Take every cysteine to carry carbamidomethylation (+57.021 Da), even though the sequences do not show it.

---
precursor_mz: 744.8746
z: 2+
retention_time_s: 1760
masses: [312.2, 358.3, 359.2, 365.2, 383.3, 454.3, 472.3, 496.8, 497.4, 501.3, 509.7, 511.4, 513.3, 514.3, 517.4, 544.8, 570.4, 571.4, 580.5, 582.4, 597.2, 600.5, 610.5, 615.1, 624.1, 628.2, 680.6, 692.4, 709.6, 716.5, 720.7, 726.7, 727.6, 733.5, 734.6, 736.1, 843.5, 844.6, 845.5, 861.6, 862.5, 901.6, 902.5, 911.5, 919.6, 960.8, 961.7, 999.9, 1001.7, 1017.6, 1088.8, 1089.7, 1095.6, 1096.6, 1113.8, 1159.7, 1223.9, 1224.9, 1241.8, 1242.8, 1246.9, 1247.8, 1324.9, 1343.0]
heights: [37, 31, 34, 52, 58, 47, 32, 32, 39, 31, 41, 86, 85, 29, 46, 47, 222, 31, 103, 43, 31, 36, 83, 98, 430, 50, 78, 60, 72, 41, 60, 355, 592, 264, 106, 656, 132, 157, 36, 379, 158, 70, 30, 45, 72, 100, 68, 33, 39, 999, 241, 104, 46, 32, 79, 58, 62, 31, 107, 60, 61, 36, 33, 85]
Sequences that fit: {"ELSAAGVQYGHQTK": "very high"}
Calculated mass: 1487.7369 Da | Error: -1.5 ppm | Share of listed intensity explained: 75% | Cleavages seen: 13 of 13 | Protein match: Small ribosomal subunit protein uS2 (rpsB, A0AAE2JTD0) | Protein positions: 9-22 | Cleavage: one end was not made by the enzyme | Stretches of unproven order: none
Labelled peaks: 1017.6 (y9) | 736.1 (prec-H2O²⁺) | 624.1 (y12²⁺) | 861.6 (y7) | 733.5 (y6) | 1088.8 (y10) | 570.4 (y5) | 862.5 (y7 M+1) | 844.6 (y7-NH3) | 843.5 (y7-H2O) | 1241.8 (b12) | 734.6 (y6 M+1) | 1089.7 (y10 M+1) | 580.5 (y11²⁺) | 960.8 (y8) | 615.1 (y12-H2O²⁺) | 511.4 (b6-H2O) | 513.3 (y4) | 1343.0 (b13) | 610.5 (b7-H2O) | 1113.8 (b11) | 680.6 (y13²⁺) | 919.6 (b9) | 901.6 (b9-H2O) | 961.7 (y8 M+1) | 1223.9 (b12-H2O) | 1246.9 (y12) | 1242.8 (b12 M+1) | 383.3 (b4-H2O) | 1159.7 (y11) | 454.3 (b5-H2O) | 1095.6 (b11-H2O) | 716.5 (y6-NH3) | 1247.8 (y12 M+1) | 845.5 (y7-NH3 M+1) | 1324.9 (b13-H2O) | 472.3 (b5) | 358.3 (y3-H2O) | 571.4 (y5 M+1) | 1224.9 (b12-H2O M+1) | 514.3 (y4 M+1)

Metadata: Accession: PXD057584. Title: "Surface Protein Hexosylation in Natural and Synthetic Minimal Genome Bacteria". The study covers Mycoplasmoides genitalium G37 and Mycoplasma mycoides subsp. capri str. GM12. Stationary-phase cells grown in SP4 with maltose, PBS-washed, osmotically lysed, membranes pelleted at 36,000 x g; Rapigest, reduction/alkylation, trypsin/Lys-C digest, C18 cleanup; nanoLC C18 on Orbitrap Velos Pro, top-18 CID DDA. Conditions of this sample: strain: JCVI-Syn3A; material: membrane-enriched cell fraction; genotype: synthetic minimal genome; medium: SP4 medium with 3 mg/mL maltose; time: stationary phase; extract: trypsin/Lys-C digest, C18 cleanup. Digest: trypsin. The mass spectrometer used for acquisition was LTQ Orbitrap Velos Pro. Fragment tolerance: 0.5 m/z.